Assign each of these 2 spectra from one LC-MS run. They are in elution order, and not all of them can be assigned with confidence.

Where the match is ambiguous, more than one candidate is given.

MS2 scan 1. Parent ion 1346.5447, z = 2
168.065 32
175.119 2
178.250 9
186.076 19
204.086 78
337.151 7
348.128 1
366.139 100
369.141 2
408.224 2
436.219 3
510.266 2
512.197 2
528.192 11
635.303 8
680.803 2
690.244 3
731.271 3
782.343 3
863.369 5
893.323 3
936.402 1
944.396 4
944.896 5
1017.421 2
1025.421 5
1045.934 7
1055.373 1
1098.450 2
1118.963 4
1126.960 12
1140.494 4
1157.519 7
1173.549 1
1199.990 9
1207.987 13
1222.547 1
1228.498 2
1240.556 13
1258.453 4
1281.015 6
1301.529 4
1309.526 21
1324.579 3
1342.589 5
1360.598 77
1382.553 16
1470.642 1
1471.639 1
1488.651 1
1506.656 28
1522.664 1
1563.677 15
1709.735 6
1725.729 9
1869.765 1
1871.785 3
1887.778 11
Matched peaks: 168.07 = HexNAc-2H2O oxonium, 175.12 = y1, 186.08 = HexNAc-H2O oxonium, 204.09 = HexNAc oxonium, 366.14 = HexHexNAc oxonium, 369.14 = b3-H2O, 510.27 = y4, 512.20 = HexHexNAcFuc oxonium, 528.19 = Hex2HexNAc oxonium, 680.80 = Y1++, 782.34 = Y2++, 863.37 = Y3++, 944.40 = Y4++, 944.90 = Y4++ isotope, 1025.42 = Y5++, 1157.52 = Y0, 1360.60 = Y1, 1506.66 = Y1+Fuc, 1563.68 = Y2, 1709.74 = Y2+Fuc, 1725.73 = Y3, 1887.78 = Y4
Ranking:
  EEQFNSTFR, glycosylated (about 1534 Da of glycan, composition uncertain), taking the precursor as the M+1 isotope peak [0.90]

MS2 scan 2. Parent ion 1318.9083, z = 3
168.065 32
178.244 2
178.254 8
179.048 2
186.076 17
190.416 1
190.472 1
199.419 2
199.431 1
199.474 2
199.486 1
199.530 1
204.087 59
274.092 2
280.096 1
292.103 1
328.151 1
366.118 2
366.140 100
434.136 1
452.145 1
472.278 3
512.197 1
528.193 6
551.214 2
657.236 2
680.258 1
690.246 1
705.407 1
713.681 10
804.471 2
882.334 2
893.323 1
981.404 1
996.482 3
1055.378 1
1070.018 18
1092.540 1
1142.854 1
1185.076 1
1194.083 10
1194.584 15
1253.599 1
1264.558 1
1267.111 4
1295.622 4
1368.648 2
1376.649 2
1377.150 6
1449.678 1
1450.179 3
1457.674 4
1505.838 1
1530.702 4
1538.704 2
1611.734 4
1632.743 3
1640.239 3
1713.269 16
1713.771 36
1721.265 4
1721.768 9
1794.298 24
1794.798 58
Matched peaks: -
Ranking: unknown

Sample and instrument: The sample analysed here came from Homo sapiens. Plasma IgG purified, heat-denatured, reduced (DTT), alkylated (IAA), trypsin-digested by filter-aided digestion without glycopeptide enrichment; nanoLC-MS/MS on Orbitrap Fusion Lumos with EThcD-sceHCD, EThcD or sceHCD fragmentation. Recorded for this sample: material: blood plasma IgG; clinical group: healthy control. Protease for the digest: trypsin. Mass spectrometer Orbitrap Fusion Lumos, fragmentation HCD.